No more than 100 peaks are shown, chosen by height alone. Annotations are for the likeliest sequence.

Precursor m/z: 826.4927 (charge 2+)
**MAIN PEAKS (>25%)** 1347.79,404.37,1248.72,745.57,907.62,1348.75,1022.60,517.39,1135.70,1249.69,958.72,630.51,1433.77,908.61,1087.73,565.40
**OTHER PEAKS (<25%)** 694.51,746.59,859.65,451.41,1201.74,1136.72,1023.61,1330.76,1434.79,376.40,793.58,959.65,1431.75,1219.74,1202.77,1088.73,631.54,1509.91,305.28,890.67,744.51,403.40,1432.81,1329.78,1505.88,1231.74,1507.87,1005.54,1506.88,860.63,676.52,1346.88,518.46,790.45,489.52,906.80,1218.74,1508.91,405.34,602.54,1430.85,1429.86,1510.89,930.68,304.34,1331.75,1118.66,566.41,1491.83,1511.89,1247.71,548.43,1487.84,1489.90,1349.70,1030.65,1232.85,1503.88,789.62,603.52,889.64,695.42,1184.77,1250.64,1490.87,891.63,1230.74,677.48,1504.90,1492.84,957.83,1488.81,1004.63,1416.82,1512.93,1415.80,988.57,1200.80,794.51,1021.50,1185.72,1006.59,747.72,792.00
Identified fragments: b1 at 404.37 | y8 at 1248.72 | b4 at 745.57 | y5 at 907.62 | y6 at 1022.60 | b2 at 517.39 | y7 at 1135.70 | y8 iso1 at 1249.69 | b6 at 958.72 | b3 at 630.51 | y5 iso1 at 908.61 | b7 at 1087.73 | y2 at 565.40 | y3 at 694.51 | b4 iso1 at 746.59 | b5 at 859.65 | y1 at 451.41 | b8 at 1201.74 | y7 iso1 at 1136.72 | y6 iso1 at 1023.61 | a1 at 376.40 | y4 at 793.58 | b6 iso1 at 959.65 | b8 iso1 at 1202.77 | b7 iso1 at 1088.73 | b3 iso1 at 631.54 | y5-17 at 890.67 | y8-17 at 1231.74 | y6-17 at 1005.54 | b5 iso1 at 860.63 | y3-18 at 676.52 | b2 iso1 at 518.46 | a2 at 489.52 | b1 iso1 at 405.34 | a3 at 602.54 | a6 at 930.68 | y7-17 at 1118.66 | y2 iso1 at 566.41 | y2-17 at 548.43 | y8-17 iso1 at 1232.85 | y5-18 at 889.64 | y3 iso1 at 695.42 | b8-17 at 1184.77 | y5-17 iso1 at 891.63 | y8-18 at 1230.74 | y6-18 at 1004.63 | y4 iso1 at 794.51 | b8-17 iso1 at 1185.72 | y6-17 iso1 at 1006.59
Possible identities:
  (itraq8)-VLLDNVENK(itraq8), probability 0.99
Modified residues: an iTRAQ 8-plex tag on the N-terminus and an iTRAQ 8-plex tag on K9 | Chemical formula: C59[13C]14H126N18[15N]2O22 | Share of listed intensity explained: 68% | Bond coverage: 8 of 8 | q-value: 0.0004 | Order not fixed by the main ion series: none

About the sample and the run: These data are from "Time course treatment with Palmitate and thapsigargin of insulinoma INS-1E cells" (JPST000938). Sample: Rattus rattus. Recorded for this sample: material: INS-1E insulinoma cells; strain: INS-1E. The proteins were cleaved with trypsin. Instrument: LTQ Orbitrap Velos; fragmentation: CID. Fragment m/z values are accurate only to about 0.5.